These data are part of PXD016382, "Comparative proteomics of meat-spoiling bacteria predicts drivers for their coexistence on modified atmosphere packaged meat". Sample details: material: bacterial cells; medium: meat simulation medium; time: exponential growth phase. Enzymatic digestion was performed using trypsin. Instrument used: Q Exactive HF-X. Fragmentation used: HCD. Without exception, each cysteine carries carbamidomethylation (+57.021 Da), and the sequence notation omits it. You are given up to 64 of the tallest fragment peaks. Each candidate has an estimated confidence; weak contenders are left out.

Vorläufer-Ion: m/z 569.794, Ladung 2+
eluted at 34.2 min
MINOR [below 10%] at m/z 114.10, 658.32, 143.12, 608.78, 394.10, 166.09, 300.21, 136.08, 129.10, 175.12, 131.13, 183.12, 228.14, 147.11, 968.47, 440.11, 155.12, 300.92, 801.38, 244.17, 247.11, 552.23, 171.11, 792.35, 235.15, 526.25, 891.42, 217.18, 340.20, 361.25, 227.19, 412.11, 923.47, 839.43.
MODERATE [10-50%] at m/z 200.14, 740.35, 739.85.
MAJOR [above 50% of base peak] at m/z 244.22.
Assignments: 147.11: y1; 361.25: y3; 839.43: y7; 968.47: y8; 171.11: b2; 129.10: y1-H2O; 143.12: a2; 136.08: Imm-Y
Sequence: AVEAEYN[+0.9840]TLK, 65%; or another sequence or form, 35%